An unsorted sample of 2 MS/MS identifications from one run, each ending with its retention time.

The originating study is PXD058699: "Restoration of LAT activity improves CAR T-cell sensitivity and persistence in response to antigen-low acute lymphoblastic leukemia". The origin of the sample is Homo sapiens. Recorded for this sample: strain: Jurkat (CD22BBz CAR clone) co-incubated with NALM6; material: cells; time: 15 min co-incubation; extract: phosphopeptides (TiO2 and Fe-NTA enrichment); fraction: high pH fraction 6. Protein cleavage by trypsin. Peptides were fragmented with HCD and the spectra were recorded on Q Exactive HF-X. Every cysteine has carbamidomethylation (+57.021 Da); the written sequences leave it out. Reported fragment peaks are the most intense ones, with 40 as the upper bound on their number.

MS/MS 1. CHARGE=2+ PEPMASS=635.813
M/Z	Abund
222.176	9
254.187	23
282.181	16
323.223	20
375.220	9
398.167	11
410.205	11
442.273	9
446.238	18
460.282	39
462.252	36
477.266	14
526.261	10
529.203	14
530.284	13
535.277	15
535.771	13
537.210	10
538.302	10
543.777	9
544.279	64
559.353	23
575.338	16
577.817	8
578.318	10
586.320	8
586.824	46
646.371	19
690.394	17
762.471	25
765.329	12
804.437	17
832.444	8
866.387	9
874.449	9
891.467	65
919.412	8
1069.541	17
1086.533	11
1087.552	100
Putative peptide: LS[Phospho]VSNMVHTAK[Label:2H(4)]
Confidence in the match: secure, 99%
Other possibilities: -
Fragment matches: 222.176 (y2) | 282.181 (b3-H3PO4) | 323.223 (y3) | 442.273 (y4-H2O) | 446.238 (y8^2) | 460.282 (y4) | 530.284 (y10-H3PO4^2) | 559.353 (y5) | 586.824 (p-H3PO4^2) | 690.394 (y6) | 804.437 (y7) | 874.449 (y8-NH3) | 891.467 (y8)
tR = 52.8 min

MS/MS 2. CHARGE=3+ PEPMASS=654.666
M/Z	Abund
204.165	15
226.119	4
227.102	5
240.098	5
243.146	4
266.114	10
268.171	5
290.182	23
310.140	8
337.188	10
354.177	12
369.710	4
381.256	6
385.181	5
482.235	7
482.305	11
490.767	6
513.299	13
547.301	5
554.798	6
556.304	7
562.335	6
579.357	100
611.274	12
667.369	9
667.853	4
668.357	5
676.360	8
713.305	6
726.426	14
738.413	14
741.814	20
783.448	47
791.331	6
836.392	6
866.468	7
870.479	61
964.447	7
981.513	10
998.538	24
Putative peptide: AK[Label:2H(4)]T[Phospho]PEPGAQQSGFPTLSR[Label:13C(6)]
Confidence in the match: secure, 99%
Other possibilities: -
Fragment matches: 204.165 (b2) | 226.119 (internal PGA) | 227.102 (internal PE) | 268.171 (y2) | 290.182 (y5^2) | 354.177 (internal PGAQ) | 369.710 (b8-H3PO4^2) | 381.256 (y3) | 385.181 (b3) | 482.235 (b4) | 482.305 (y4) | 490.767 (y9-H2O^2) | 513.299 (b5-H3PO4) | 554.798 (y10-H2O^2) | 562.335 (y5-NH3) | 579.357 (y5) | 611.274 (b5) | 667.369 (b7-H3PO4) | 667.853 (y13-NH3^2) | 668.357 (y13-NH3^2 13C) | 676.360 (y13^2) | 726.426 (y6) | 738.413 (b8-H3PO4) | 783.448 (y7) | 836.392 (b8) | 866.468 (b9-H3PO4) | 870.479 (y8) | 964.447 (b9) | 981.513 (y9-NH3) | 998.538 (y9)
tR = 57.6 min